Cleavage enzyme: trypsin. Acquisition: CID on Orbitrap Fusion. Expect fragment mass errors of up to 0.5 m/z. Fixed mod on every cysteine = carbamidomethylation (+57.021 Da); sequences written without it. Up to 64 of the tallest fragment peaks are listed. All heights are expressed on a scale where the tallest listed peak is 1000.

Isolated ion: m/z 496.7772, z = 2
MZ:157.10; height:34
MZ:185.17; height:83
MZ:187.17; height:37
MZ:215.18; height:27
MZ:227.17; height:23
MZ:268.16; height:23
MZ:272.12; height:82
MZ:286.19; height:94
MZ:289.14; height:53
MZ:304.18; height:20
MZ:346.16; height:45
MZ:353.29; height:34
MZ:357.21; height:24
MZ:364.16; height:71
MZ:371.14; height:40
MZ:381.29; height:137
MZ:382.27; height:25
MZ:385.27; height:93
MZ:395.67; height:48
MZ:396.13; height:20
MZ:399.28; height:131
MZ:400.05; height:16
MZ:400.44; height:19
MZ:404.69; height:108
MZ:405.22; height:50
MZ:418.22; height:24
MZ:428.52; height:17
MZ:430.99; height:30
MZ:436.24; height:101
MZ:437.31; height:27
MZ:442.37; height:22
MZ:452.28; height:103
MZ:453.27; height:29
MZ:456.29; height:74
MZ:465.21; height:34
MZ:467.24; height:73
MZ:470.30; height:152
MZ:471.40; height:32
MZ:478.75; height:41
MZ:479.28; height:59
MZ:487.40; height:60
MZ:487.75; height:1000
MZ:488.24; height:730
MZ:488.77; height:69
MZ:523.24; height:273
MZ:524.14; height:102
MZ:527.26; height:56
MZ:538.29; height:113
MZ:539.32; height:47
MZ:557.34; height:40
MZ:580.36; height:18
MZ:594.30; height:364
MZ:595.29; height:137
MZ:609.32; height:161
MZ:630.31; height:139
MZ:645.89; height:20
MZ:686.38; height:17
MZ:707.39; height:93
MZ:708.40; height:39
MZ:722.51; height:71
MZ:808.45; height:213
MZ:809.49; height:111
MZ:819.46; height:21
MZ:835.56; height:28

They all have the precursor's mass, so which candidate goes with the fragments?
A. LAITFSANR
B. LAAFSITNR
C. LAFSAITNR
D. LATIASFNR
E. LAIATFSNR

D. Totals of matched b and y ions: 6 for A, 4 for B, 4 for C, 12 for D and 6 for E.

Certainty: almost certain
Fragment assignments:
289.14: y(2) +NR
436.24: y(3) +F
523.24: y(4) +S
594.30: y(5) +A
707.39: y(6) +I
808.45: y(7) +T
404.69: y(7)++
185.17: b(2) +LA
286.19: b(3) +T
399.28: b(4) +I
470.30: b(5) +A
557.34: b(6) +S
272.12: y(2)-NH3
418.22: y(3)-H2O
268.16: b(3)-H2O
381.29: b(4)-H2O
452.28: b(5)-H2O
686.38: b(7)-H2O
487.75: parent-H2O++
382.27: b(4)-H2O 13C
437.31: y(3) 13C
453.27: b(5)-H2O 13C
471.40: b(5) 13C
524.14: y(4) 13C
595.29: y(5) 13C
708.40: y(6) 13C
809.49: y(7) 13C